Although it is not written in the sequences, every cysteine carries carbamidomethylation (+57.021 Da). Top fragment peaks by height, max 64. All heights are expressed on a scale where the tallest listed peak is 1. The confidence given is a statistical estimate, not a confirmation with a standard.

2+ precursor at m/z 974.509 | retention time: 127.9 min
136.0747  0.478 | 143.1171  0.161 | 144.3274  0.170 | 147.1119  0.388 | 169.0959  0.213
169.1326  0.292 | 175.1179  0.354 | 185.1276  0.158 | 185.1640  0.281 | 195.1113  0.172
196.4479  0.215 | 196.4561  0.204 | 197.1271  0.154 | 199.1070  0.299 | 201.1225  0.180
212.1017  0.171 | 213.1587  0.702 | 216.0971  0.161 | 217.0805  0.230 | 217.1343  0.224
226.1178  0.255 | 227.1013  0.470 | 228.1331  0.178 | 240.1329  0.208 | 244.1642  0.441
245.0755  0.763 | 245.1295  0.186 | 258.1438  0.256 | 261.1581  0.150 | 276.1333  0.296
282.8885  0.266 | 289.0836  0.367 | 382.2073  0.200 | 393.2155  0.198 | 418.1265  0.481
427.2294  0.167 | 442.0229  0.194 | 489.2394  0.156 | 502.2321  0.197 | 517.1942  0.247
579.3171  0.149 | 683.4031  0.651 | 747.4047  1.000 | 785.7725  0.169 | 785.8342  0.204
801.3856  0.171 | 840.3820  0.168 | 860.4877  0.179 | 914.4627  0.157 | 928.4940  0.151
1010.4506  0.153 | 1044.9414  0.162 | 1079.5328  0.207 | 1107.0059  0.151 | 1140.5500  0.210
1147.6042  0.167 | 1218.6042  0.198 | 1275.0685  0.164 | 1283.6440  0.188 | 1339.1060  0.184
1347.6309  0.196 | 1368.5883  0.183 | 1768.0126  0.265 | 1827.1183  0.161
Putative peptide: VLIFQEDNEIPASVM[Oxidation]VK
Confidence in the match: 99%
PTMs: oxidation on M15 | Elemental formula: C87H142N20O28S | Monoisotopic mass: 1947.0023 Da | Share of listed intensity explained: 25% | Backbone bonds with an ion: 8 of 16 | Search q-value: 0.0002 | Protein: Caveolae associated protein 2a (CAVIN2, A0A671W2Q9) | Residues: 182-198
Ion assignments:
- 147.1119: y1
- 185.1640: a2
- 213.1587: b2
- 393.2155: y3
- 579.3171: y5
- 683.4031: y7-CH4SO
- 747.4047: y7
- 860.4877: y8
- 1218.6042: y11
- 1283.6440: y12-CH4SO
- 1347.6309: y12

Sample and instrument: Sample: Sparus aurata. Sample conditions: material: skin mucus; treatment: hypoxia. Proteolysis: trypsin. The instrument in this experiment was Q Exactive.